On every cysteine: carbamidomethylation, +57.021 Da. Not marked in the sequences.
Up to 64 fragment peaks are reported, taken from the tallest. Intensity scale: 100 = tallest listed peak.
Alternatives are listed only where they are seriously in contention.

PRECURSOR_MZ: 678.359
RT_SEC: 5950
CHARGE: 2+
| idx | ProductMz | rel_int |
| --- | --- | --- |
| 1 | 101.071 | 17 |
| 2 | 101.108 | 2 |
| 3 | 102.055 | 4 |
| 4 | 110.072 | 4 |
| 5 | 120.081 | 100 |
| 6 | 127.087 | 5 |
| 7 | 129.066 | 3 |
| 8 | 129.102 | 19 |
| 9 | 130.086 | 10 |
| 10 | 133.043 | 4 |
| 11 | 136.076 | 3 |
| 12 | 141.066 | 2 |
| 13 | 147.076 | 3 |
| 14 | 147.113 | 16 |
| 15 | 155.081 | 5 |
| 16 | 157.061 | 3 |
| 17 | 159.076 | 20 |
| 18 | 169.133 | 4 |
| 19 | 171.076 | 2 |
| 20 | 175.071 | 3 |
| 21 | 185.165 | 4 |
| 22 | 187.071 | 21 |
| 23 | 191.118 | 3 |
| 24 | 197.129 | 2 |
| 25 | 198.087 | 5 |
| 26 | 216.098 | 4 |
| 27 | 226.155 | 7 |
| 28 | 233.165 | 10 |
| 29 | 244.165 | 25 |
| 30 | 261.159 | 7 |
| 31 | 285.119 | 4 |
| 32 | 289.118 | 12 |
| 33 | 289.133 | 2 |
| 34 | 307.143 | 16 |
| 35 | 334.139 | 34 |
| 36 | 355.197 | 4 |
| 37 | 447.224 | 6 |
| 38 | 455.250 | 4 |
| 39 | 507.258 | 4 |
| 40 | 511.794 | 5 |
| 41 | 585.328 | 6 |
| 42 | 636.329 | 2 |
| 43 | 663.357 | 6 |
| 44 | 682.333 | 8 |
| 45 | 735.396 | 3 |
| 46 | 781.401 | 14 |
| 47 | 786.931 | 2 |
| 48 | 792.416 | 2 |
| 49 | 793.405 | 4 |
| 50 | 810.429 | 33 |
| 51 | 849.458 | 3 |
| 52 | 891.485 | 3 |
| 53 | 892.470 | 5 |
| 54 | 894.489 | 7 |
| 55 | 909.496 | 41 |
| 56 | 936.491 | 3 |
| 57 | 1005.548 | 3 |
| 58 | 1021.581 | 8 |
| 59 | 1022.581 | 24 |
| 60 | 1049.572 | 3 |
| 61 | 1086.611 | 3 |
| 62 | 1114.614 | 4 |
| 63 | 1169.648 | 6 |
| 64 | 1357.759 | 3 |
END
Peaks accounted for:
mz,ion
147.11,y1
307.14,y2
507.26,y4
663.36,y5
810.43,y6
909.50,y7
455.25,y7^2
1022.58,y8
511.79,y8^2
1169.65,y9
585.33,y9^2
187.07,b2
334.14,b3
447.22,b4
849.46,b7
936.49,b8
1049.57,b9
129.10,y1-H2O
130.09,y1-NH3
289.13,y2-H2O
792.42,y6-H2O
793.41,y6-NH3
891.49,y7-H2O
892.47,y7-NH3
1005.55,y8-NH3
159.08,a2
1021.58,a9
233.17,int. FL-CO
261.16,int. FL
101.11,imm K
120.08,imm F
133.04,imm C(cam)
Possible identities: {"DAFLVFRSLCK": "99%"}
Modified residues: only the fixed ones
Monoisotopic mass: 1354.7067 Da
Bond coverage: 9 of 10
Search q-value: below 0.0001
Measured neutral mass: 1354.703 Da
Residues whose order the peaks leave open: D1-A2

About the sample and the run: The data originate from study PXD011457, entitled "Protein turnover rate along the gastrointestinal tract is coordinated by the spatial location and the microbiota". Sampled organism(s): Mus musculus. Sample conditions: fraction: SAX fraction pH 11. The peptides come from proteins digested with trypsin. These are HCD spectra.